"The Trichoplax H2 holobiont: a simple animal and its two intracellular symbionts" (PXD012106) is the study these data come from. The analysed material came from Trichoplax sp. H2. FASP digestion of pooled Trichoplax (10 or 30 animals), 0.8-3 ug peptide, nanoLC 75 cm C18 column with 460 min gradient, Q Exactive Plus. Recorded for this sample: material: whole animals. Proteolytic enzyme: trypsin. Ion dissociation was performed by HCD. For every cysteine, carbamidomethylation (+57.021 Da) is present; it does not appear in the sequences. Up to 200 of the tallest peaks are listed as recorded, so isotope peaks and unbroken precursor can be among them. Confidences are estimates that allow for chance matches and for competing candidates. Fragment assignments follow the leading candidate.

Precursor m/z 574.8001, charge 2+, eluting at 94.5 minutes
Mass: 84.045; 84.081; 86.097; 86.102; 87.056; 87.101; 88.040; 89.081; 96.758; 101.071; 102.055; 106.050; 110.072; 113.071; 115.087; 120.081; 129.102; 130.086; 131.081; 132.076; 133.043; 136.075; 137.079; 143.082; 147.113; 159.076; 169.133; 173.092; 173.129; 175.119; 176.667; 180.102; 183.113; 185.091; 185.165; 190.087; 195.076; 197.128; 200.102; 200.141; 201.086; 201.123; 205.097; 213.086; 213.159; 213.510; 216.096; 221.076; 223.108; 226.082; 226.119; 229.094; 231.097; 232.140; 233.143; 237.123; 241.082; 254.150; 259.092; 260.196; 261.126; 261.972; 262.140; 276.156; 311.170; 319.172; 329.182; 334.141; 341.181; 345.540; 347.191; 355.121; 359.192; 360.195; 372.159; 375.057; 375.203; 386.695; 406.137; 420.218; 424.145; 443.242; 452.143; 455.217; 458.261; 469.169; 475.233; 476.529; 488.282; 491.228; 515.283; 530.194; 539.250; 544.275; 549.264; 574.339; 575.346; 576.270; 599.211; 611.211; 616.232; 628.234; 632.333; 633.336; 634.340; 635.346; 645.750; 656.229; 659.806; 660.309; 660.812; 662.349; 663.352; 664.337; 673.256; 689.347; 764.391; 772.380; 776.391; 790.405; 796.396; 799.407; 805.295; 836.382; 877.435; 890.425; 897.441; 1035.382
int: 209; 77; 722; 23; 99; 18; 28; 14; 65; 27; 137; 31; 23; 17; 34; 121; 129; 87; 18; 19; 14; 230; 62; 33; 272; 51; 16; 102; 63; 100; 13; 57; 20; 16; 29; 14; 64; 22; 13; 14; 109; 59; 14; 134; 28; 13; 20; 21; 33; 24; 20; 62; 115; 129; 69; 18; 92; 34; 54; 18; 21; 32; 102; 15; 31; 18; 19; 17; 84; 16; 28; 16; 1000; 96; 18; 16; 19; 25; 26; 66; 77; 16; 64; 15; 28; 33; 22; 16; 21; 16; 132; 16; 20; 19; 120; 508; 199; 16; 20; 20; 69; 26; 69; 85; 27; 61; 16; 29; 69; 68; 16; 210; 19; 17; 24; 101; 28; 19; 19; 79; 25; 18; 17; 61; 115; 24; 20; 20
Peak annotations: y1 +R (175.12), y3 +GS (319.17), y4 +T (420.22), y5 +E (549.26), y6 +L (662.35), y7 +Q (790.41), y8 +S (877.44), b2 +AS (159.08), b4 +LS (359.19), b3-H2O (254.15), b4-H2O (341.18), a2 (131.08), internal LSQ-H2O (311.17), internal LSQ (329.18), imm E-H2O (84.05), imm L/I (86.10), imm Q (101.07), imm E (102.06), imm L/I M+1 (87.10), b4 M+1 (360.20), y6 M+1 (663.35)
Peptide: ASLSQLETGSR
ID confidence: 0.99
Close rivals: nothing close
Modified residues: none; Chemical formula: C46H81N15O19; Precursor error: +2.0 ppm; Protein match: Large ribosomal subunit protein mL54 (TRIADDRAFT_60330, B3S7X5)